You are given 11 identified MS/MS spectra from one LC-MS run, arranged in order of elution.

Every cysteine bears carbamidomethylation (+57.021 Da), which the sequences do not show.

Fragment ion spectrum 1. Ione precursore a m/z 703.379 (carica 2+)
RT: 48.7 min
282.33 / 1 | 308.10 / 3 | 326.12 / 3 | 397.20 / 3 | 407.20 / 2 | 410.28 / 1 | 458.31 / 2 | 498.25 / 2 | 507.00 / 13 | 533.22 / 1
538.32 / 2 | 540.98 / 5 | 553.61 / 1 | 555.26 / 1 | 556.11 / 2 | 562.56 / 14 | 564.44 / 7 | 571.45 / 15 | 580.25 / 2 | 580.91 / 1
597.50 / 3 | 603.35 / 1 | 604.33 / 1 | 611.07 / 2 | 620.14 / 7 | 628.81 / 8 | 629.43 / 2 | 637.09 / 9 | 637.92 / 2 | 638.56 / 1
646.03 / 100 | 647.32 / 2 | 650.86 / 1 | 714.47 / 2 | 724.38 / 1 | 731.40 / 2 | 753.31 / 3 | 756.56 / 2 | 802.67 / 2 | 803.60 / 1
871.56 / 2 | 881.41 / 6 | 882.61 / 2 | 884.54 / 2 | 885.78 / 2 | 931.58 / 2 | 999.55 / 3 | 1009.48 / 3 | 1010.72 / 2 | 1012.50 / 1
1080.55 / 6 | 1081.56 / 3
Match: DPLAKKAFQKEM
P(correct): 0.99
Elemental formula: C63H104N16O18S
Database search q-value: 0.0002
Organism: Schizosaccharomyces pombe
Peak annotations:
308.10	b3-H2O
326.12	b3
397.20	b4
540.98	y9++
564.44	b10++
597.50	y10++
628.81	b11++
637.09	y11-H2O++
646.03	y11++
753.31	y6
881.41	y7
882.61	y7 iso1
999.55	b9
1009.48	y8
1080.55	y9
1081.56	y9 iso1

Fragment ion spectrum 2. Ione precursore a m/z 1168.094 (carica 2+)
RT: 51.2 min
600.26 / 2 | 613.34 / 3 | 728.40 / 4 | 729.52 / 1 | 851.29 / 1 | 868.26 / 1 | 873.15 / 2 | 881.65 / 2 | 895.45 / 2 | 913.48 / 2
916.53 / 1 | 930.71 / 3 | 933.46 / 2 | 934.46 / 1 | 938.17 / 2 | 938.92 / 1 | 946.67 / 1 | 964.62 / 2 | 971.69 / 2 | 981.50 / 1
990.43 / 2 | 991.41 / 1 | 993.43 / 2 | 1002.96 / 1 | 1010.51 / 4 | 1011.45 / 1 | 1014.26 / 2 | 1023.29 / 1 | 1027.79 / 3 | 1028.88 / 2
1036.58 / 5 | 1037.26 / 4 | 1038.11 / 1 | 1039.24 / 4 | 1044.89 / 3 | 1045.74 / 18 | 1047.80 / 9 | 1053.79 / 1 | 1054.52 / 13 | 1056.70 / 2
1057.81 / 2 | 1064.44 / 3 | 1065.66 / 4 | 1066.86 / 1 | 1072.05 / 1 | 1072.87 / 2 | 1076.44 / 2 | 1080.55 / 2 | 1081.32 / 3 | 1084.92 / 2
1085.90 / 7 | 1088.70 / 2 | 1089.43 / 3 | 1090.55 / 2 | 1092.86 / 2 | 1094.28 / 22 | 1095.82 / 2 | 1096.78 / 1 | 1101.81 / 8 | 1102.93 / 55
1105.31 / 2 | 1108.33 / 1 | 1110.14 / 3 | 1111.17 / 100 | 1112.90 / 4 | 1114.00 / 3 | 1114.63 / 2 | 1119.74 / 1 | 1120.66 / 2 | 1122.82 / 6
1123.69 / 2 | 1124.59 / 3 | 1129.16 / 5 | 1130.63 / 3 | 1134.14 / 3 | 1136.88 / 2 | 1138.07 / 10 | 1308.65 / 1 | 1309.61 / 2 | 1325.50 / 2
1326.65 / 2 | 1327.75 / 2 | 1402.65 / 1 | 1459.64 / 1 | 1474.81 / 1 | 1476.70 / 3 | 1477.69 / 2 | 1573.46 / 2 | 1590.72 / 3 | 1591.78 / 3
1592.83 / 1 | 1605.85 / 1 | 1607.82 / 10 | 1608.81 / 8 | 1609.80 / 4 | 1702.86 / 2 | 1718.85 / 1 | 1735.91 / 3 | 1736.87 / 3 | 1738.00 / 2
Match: DLSQRKPANNFMATQRCGKL
P(correct): 0.99
Elemental formula: C97H163N33O30S2
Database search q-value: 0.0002
Organism: Schizosaccharomyces pombe
Peak annotations:
728.40	b6
729.52	b6 iso1
933.46	y8
934.46	y8 iso1
1054.52	y18++
1064.44	y9
1101.81	y19-H2O++
1102.93	b19++
1124.59	b10
1590.72	y14-NH3
1591.78	y14-NH3 iso1
1607.82	y14
1608.81	y14 iso1
1735.91	y15
1736.87	y15 iso1

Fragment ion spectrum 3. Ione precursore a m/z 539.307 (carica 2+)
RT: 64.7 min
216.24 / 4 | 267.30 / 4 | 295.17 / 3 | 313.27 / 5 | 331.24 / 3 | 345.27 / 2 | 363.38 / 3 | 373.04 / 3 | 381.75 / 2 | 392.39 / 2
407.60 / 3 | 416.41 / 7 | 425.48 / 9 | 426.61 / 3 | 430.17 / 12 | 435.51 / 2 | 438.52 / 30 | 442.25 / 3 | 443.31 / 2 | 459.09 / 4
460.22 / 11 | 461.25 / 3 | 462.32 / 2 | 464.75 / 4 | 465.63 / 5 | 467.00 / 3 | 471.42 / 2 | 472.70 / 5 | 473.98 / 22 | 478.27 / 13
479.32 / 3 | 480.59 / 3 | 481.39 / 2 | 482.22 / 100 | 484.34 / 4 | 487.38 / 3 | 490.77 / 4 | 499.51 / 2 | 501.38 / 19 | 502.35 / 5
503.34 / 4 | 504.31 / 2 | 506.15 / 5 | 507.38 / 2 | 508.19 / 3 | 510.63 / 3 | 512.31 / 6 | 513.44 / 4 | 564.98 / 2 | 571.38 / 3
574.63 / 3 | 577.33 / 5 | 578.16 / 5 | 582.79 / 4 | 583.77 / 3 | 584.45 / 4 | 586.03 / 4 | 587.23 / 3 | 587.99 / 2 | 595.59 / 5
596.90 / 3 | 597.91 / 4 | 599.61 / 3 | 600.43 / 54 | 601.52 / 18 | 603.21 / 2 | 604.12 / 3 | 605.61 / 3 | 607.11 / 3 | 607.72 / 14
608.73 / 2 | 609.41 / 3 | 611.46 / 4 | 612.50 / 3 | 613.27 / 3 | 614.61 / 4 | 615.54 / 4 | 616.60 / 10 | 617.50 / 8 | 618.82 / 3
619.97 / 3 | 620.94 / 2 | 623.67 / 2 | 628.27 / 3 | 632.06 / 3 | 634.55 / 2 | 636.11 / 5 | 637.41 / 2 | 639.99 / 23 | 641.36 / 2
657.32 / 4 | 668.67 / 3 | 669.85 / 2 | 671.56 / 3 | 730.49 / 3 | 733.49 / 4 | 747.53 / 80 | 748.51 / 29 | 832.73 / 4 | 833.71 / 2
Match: DSKFVRVNL
P(correct): 0.99
Elemental formula: C48H80N14O14
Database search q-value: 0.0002
Organism: Schizosaccharomyces pombe
Peak annotations:
313.27	b3-H2O
331.24	b3
345.27	y3
438.52	y7++
460.22	b4-H2O
473.98	b8++
478.27	b4
479.32	b4 iso1
482.22	y8++
501.38	y4
502.35	y4 iso1
577.33	b5
600.43	y5
601.52	y5 iso1
733.49	b6
747.53	y6
748.51	y6 iso1

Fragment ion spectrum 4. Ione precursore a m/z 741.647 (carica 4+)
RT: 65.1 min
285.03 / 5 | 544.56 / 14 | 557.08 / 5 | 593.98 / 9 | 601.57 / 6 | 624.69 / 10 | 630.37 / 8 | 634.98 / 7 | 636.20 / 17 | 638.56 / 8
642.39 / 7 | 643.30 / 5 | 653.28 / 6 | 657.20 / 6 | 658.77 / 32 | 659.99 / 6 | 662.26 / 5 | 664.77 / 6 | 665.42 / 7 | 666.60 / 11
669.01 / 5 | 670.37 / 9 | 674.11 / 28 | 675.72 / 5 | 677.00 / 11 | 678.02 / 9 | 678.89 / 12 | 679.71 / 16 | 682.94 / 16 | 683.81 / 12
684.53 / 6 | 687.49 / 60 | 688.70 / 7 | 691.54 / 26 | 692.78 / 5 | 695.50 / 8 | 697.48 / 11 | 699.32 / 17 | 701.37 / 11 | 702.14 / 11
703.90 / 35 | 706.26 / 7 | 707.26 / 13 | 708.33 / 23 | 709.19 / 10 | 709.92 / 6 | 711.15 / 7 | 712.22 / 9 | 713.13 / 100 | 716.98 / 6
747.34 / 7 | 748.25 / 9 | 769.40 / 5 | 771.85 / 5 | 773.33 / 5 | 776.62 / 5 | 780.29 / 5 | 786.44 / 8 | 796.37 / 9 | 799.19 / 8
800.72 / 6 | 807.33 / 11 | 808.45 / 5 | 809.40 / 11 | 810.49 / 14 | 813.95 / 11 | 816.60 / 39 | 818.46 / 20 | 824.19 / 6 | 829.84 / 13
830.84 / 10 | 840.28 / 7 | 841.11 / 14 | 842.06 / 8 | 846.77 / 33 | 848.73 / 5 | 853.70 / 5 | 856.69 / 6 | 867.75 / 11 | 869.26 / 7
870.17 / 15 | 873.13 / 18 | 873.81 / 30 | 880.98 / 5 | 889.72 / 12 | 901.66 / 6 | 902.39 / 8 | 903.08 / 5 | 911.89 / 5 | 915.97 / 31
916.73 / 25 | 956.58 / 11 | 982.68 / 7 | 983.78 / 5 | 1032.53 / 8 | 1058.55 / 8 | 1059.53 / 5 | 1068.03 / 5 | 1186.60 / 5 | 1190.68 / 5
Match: DSGPAPKLYEKFHFTTSGVAQRAKKTV
P(correct): 0.99
Elemental formula: C134H211N37O39
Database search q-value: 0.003
Organism: Schizosaccharomyces pombe
Peak annotations:
544.56	y15+++
593.98	b11++
636.20	b7-NH3 or y17+++
653.28	b7
674.11	y13++
684.53	y6-H2O
712.22	b20+++
809.40	b14++
813.95	y21+++
870.17	y23+++
889.72	y16++
915.97	b25+++
1058.55	b10
1059.53	b10 iso1
1186.60	b11

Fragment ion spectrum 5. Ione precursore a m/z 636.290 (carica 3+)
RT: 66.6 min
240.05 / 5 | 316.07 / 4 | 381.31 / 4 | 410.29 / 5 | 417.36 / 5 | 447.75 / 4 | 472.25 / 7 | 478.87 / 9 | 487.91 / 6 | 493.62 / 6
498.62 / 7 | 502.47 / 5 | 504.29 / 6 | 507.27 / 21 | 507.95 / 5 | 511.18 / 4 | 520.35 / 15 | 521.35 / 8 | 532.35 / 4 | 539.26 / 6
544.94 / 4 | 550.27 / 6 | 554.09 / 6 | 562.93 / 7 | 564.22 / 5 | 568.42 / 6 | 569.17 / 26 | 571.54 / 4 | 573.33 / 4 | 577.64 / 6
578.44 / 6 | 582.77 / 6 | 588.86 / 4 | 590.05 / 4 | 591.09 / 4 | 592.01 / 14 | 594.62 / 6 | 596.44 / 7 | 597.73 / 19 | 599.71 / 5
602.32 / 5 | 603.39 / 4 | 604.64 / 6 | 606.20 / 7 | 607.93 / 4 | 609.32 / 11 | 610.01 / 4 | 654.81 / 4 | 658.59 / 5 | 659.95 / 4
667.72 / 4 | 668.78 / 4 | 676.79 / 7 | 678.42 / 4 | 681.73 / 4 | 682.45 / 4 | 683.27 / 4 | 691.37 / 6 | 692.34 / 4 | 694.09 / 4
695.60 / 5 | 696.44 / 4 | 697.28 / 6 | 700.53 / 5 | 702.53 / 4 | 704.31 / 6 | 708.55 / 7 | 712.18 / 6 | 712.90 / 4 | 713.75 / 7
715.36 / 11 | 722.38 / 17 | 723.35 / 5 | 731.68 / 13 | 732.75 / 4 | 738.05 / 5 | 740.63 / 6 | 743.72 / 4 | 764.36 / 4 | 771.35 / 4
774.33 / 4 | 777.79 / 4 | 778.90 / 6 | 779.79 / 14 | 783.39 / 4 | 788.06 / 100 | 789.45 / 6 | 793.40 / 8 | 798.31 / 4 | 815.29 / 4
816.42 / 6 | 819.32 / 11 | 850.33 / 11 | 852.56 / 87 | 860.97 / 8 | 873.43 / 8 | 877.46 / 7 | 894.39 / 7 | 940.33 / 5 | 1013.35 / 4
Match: DRTAEYNYPDHVIEQG
P(correct): 0.99
Elemental formula: C82H119N23O30
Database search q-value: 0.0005
Organism: Schizosaccharomyces pombe
Peak annotations:
507.27	b8++
520.35	y9-H2O++
573.33	b5
722.38	b12-H2O++
731.68	b12++
788.06	b13++
850.33	b7
852.56	b14++
894.39	y8
1013.35	b8

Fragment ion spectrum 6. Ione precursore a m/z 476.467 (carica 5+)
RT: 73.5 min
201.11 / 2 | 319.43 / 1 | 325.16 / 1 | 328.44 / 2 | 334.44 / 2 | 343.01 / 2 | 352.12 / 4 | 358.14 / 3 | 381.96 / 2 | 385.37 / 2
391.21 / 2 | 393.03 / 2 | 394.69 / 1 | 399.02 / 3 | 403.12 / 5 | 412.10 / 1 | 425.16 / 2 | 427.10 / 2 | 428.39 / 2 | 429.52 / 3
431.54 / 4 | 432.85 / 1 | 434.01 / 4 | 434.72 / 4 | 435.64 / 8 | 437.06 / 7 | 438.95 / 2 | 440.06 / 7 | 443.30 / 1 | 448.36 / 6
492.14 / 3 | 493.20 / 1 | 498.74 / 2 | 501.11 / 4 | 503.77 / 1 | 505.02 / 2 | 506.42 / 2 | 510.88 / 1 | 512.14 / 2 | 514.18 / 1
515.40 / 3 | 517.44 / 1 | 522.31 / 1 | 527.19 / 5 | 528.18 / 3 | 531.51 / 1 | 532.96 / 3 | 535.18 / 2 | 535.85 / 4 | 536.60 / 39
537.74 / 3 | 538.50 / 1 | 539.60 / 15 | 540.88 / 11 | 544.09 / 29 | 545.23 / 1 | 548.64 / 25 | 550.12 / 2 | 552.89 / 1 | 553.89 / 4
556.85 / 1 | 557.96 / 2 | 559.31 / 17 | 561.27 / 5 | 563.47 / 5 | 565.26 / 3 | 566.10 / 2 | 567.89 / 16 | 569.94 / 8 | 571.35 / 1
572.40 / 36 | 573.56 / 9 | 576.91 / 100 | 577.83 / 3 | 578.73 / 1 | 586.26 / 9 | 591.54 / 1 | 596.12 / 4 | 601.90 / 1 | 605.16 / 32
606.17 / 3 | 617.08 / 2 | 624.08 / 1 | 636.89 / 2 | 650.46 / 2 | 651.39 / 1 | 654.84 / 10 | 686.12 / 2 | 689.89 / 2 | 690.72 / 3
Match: DGKKVKADASAVEAFRKSLTSLG
P(correct): 0.90
Elemental formula: C103H176N30O34
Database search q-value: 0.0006
Organism: Schizosaccharomyces pombe
Peak annotations:
536.60	b11++
559.31	y6-H2O
576.91	b12-H2O++
586.26	b12++
605.16	y11++
654.84	y12++

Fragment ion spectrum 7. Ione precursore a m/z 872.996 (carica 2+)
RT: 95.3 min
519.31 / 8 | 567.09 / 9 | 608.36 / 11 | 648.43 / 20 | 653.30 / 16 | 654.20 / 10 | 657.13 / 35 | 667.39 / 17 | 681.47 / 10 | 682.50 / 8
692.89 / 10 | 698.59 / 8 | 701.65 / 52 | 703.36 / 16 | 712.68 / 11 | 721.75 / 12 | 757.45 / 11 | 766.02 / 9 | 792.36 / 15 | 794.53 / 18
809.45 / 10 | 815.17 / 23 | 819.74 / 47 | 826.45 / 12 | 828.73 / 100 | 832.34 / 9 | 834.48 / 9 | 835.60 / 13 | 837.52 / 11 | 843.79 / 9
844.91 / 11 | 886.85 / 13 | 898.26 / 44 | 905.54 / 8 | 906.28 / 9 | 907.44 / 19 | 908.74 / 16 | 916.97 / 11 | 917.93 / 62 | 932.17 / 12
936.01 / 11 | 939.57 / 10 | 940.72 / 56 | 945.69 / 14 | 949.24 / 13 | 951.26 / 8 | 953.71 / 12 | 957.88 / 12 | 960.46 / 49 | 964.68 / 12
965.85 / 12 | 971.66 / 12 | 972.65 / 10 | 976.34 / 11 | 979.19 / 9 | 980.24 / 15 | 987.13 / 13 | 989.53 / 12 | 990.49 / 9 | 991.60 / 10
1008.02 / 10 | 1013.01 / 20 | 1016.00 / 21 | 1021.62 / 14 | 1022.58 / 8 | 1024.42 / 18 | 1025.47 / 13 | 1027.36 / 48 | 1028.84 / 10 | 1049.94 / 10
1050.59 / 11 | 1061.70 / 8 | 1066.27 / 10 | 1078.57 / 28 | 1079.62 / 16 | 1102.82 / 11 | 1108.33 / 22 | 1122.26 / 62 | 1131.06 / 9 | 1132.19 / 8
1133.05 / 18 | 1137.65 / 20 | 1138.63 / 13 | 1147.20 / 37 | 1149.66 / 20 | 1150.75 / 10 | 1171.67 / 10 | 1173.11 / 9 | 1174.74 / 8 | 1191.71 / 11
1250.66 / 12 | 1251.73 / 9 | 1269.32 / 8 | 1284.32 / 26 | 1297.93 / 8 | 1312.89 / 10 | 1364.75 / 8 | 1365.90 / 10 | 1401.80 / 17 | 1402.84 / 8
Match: DVEPLLSKAAILNKYA
P(correct): 0.99
Elemental formula: C80H133N19O24
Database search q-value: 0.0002
Organism: Schizosaccharomyces pombe
Peak annotations:
608.36	y5
667.39	b6
701.65	y13++
703.36	y6-H2O
792.36	y7
828.73	b15++
991.60	y9
1024.42	b10
1025.47	b10 iso1
1078.57	y10
1079.62	y10 iso1
1137.65	b11
1138.63	b11 iso1
1191.71	y11
1250.66	b12
1251.73	b12 iso1
1364.75	b13
1401.80	y13
1402.84	y13 iso1

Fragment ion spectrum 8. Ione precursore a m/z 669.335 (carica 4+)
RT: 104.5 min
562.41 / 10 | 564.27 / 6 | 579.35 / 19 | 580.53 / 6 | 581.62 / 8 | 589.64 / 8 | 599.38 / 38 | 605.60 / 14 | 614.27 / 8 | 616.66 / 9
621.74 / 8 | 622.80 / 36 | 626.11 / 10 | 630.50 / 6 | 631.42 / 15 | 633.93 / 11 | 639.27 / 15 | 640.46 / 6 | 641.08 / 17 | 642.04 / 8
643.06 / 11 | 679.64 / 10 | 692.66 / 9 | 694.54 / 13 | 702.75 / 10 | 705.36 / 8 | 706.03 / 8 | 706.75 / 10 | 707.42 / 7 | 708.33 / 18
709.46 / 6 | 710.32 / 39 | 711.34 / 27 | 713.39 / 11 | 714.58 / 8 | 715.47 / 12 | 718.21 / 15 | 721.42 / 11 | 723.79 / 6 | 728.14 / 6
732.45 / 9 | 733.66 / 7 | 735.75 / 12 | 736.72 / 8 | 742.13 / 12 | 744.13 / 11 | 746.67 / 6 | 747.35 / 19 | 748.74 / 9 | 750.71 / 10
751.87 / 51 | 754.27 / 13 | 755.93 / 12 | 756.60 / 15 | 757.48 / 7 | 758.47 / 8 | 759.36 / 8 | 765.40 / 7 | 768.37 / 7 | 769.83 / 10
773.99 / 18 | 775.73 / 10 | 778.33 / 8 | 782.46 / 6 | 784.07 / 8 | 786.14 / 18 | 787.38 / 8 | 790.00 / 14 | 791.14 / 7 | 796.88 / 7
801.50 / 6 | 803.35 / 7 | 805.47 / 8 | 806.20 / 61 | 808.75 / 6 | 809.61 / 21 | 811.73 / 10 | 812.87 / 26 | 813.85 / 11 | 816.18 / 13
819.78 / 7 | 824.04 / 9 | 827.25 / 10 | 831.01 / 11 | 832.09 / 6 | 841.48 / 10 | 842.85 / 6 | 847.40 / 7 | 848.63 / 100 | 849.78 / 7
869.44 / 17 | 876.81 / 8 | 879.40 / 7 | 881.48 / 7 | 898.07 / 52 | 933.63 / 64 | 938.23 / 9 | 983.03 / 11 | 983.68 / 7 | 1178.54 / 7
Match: DRSQEGMQFVKGFGGIGAVMRYQL
P(correct): 0.99
Elemental formula: C117H184N34O34S2
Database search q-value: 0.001
Organism: Schizosaccharomyces pombe
Peak annotations:
579.35	y4
580.53	y4 iso1
599.38	b17+++ or b5-NH3
622.80	b18+++
710.32	y5
751.87	b21+++
755.93	b13++
806.20	b22+++
809.61	y6
812.87	b15++
848.63	b23+++
869.44	b16++
898.07	b17++
933.63	b18++
983.03	b19++
1178.54	b10

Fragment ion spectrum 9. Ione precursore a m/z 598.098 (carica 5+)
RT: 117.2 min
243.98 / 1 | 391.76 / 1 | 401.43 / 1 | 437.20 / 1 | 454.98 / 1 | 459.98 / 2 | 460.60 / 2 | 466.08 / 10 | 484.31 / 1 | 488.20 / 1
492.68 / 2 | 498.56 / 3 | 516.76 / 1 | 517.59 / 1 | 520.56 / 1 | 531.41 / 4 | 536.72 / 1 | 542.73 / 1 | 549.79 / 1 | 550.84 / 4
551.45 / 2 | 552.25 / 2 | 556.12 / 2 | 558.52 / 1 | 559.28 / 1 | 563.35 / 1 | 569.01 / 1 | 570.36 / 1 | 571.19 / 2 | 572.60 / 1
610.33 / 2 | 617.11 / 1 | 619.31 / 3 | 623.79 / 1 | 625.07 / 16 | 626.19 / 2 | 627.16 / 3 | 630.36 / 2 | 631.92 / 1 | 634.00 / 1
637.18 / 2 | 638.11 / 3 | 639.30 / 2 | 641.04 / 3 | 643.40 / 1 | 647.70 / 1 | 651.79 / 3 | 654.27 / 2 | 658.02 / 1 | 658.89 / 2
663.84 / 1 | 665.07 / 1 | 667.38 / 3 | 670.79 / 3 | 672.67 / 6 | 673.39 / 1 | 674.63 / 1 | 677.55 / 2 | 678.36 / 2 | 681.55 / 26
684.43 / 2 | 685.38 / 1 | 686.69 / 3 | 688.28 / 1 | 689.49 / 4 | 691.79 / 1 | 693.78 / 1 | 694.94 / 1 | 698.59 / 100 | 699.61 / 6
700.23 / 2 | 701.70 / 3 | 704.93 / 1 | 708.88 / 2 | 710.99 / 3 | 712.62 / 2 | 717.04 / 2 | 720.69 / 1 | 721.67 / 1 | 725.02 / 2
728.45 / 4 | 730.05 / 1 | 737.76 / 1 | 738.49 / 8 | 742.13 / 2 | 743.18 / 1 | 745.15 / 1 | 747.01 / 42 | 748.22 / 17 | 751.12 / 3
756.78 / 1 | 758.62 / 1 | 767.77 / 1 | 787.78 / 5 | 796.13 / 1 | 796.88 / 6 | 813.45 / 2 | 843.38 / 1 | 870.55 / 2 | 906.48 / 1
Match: DQAVRDTANEFNMVFSEIPLRLFHH
P(correct): 0.99
Elemental formula: C133H200N38O39S
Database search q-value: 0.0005
Organism: Schizosaccharomyces pombe
Peak annotations:
550.84	b10++
552.25	b5-H2O
625.07	y10++
681.55	b12++
698.59	y11++
747.01	b13++

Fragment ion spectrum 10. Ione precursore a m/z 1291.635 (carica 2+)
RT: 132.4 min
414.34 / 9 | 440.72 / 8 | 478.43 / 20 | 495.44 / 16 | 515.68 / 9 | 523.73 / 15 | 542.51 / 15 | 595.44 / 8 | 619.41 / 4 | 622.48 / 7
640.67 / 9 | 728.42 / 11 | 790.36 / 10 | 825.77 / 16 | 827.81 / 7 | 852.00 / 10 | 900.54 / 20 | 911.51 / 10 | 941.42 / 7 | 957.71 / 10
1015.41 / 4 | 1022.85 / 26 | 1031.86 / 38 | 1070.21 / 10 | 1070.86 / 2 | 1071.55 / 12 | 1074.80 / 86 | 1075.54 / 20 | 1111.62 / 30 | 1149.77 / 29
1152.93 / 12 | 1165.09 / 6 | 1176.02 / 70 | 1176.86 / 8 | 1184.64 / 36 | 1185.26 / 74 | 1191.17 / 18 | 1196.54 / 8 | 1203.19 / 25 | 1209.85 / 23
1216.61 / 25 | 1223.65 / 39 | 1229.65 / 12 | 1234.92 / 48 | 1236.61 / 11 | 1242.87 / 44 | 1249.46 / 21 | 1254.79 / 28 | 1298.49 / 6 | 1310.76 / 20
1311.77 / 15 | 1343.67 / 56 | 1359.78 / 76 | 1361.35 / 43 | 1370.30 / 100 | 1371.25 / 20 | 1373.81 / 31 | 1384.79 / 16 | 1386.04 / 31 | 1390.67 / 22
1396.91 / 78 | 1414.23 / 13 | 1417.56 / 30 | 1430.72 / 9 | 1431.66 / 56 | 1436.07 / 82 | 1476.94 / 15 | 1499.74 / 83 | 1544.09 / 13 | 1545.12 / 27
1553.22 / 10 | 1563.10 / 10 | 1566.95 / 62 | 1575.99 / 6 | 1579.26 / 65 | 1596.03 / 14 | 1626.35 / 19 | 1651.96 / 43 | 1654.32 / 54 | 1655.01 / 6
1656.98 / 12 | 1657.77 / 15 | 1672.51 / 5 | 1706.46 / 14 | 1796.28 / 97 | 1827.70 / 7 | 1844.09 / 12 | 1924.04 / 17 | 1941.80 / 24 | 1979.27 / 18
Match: DVPMVPTWIIGTPDGNEHGSYLAL
P(correct): 0.90
Elemental formula: C117H176N28O36S
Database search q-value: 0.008
Organism: Schizosaccharomyces pombe
Peak annotations:
542.51	b5
1070.86	y20++
1184.64	y22++
1209.85	b11
1310.76	b12
1311.77	b12 iso1
1373.81	y13
1430.72	y14
1656.98	y16
1941.80	b18-H2O

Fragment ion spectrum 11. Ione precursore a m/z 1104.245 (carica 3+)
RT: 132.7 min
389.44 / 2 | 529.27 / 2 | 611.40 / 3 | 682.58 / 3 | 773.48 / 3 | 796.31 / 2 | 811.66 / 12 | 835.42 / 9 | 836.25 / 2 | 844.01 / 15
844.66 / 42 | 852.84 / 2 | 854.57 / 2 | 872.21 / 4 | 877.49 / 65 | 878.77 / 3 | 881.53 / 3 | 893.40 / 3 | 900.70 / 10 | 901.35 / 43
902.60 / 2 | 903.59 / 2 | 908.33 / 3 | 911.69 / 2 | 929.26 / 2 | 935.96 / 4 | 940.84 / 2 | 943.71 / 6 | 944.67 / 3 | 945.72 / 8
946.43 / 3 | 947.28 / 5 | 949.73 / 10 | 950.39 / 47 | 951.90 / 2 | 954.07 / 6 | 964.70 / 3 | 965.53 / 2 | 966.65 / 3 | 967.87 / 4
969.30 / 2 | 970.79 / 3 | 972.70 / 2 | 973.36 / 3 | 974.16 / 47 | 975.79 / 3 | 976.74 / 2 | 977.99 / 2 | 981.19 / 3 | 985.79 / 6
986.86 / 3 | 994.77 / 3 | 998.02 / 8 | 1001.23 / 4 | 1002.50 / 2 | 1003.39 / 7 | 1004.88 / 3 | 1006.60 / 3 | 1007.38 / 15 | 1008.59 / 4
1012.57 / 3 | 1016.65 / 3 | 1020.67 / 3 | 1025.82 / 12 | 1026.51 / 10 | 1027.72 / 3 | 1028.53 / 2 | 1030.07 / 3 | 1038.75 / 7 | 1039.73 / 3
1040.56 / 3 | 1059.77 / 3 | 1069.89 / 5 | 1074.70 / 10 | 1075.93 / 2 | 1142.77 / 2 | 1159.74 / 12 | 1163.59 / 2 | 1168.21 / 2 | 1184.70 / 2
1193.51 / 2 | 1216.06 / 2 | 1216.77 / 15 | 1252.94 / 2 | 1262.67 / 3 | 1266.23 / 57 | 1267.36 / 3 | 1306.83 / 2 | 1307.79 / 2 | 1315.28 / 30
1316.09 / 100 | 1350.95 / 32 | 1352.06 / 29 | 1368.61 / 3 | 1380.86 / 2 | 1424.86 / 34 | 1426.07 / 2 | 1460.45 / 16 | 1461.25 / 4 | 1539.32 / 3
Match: DRPYFSVVSVDDVAGVALGGALKNVVAM[Oxidation]AVGFA
P(correct): 0.90
Elemental formula: C149H236N38O45S
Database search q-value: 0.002
Organism: Schizosaccharomyces pombe
Peak annotations:
611.40	y6
877.49	b26+++
1025.82	b31+++
1074.70	b32+++
1315.28	b26++
1350.95	b27++

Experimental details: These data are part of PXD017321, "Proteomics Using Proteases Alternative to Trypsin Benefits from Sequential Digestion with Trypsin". The sample originates from Schizosaccharomyces pombe OY26. Conditions of this sample: strain: oy26; material: whole cell lysate; extract: in-gel digest with AspN. The proteins had been digested by Asp-N. Run on LTQ Orbitrap Elite, fragmented with CID. MS2 resolution: low (0.5 m/z tolerance).